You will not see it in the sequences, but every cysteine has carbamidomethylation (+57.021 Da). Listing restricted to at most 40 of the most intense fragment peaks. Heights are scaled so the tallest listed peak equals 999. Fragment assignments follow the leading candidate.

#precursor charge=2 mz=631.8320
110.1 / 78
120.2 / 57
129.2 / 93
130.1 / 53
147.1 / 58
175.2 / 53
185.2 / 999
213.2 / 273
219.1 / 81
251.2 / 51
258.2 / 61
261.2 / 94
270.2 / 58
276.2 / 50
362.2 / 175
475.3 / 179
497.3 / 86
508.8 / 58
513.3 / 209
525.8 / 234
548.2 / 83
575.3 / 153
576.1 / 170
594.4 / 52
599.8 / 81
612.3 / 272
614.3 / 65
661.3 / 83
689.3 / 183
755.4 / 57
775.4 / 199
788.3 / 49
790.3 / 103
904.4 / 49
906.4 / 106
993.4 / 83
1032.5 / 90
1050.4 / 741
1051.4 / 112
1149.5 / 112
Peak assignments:
- H immonium, 110.1
- y1-H2O, 129.2
- y1, 147.1
- a2, 185.2
- b2, 213.2
- y3, 261.2
- b3, 270.2
- y4, 362.2
- y5, 475.3
- y9^2+, 497.3
- y10^2+, 525.8
- y11^2+, 575.3
- y6-H2O, 594.4
- y6, 612.3
- y7, 775.4
- b7, 788.3
- y8, 906.4
- y9, 993.4
- y10-H2O, 1032.5
- y10, 1050.4
- y10 M+1, 1051.4
- y11, 1149.5
First choice: IVGSMYHLTGGK
Estimated confidence: 99%
Lower-ranked matches: none close
Monoisotopic mass: 1261.6489 Da
Backbone bonds with an ion: 10 of 11
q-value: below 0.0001
Measured neutral mass: 1261.649 Da

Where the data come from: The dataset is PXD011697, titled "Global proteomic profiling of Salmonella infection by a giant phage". The sample was sourced from Salmonella phage SPN3US. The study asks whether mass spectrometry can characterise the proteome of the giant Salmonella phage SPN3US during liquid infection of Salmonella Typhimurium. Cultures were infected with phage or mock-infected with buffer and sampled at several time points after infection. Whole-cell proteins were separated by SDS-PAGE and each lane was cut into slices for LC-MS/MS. Digestion enzyme: trypsin. Source instrument: Orbitrap Fusion Lumos. The fragment scans are low resolution (about ±0.5 m/z).